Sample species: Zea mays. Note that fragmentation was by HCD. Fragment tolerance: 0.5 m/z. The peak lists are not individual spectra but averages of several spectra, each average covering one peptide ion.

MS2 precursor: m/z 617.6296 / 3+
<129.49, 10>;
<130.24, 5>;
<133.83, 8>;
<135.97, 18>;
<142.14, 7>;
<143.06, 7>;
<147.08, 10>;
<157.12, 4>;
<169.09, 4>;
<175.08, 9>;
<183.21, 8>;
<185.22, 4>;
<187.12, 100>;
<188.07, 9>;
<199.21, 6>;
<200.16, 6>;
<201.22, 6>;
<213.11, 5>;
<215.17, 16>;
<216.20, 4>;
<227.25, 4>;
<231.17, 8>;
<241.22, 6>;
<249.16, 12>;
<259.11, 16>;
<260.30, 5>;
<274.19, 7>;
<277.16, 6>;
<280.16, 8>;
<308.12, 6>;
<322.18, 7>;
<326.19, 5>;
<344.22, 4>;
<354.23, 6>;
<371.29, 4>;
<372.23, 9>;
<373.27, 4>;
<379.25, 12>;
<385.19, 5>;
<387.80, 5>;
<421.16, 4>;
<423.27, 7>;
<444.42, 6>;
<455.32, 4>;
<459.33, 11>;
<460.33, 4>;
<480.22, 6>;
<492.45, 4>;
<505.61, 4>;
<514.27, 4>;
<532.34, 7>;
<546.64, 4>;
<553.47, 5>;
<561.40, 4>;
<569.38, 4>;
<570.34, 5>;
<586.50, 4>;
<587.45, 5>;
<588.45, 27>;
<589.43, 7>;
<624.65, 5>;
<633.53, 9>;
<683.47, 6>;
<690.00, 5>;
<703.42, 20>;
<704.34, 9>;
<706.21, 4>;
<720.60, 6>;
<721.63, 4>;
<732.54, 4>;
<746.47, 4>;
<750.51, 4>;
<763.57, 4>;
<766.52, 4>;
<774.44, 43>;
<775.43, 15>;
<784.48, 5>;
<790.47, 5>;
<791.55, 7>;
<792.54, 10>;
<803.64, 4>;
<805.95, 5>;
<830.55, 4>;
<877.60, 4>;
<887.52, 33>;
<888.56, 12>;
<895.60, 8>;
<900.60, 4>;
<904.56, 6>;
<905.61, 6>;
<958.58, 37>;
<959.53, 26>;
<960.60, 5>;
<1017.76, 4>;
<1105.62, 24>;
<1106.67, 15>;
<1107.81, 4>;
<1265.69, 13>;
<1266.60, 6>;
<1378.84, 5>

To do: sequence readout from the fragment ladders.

Precursor m/z 617.6296 at 3+ works out to 1849.867 Da neutral mass.

y series, reading in from the C-terminus, initial value water plus a proton (19.018):
y1 175.08: +156.06 = R
y2 322.18: +147.10 = F
y3 459.33: +137.15 = H
y4 588.45: +129.12 = E
y5 703.42: +114.97 = D
y6 774.44: +71.02 = A
y7 887.52: +113.08 = L/I
y8 958.58: +71.06 = A
y9 1105.62: +147.04 = F
y(n) 1265.69: +160.07 = a gap consistent with C + G
y(n) 1378.84: +113.15 = L/I
What is left from the last y ion to MH+: 472.03 = a stretch of undetermined residues

The b ladder begins at 1.007 (a proton) and is read from the N-terminus:
b2 215.17: +214.16 = a gap consistent with D + V, or L/I + T
b3 344.22: +129.05 = E
b5 586.50: +242.28 = a gap consistent with E + L/I, or K/Q + N
b(n) 746.47: +159.97 = a gap consistent with C + G

Joining the ladders at b 344.22 and y 1378.84: 128.82 = E

Result: [214.16]EEL[159.97]FALADEHFR, incomplete where a mass is shown. I and L are not distinguished.

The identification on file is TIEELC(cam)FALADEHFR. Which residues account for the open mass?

214.16 = TI (calculated 214.132)
159.97 = C(cam) (calculated 160.031)
Whole peptide: calculated 1849.867 Da, measured 1849.867.

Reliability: 99%
Fragment assignments:
175.08 y1 +R
322.18 y2 +F
459.33 y3 +H
588.45 y4 +E
703.42 y5 +D
774.44 y6 +A
387.80 y6(2+)
887.52 y7 +L
444.42 y7(2+)
958.58 y8 +A
1105.62 y9 +F
553.47 y9(2+)
1265.69 y10 +C(cam)
633.53 y10(2+)
1378.84 y11 +L
690.00 y11(2+)
215.17 b2 +TI
344.22 b3 +E
586.50 b5 +EL
746.47 b6 +C(cam)
570.34 y4-H2O
455.32 b4-H2O
187.12 a2
460.33 y3+i
589.43 y4+i
704.34 y5+i
775.43 y6+i
888.56 y7+i
959.53 y8+i
1106.67 y9+i
1266.60 y10+i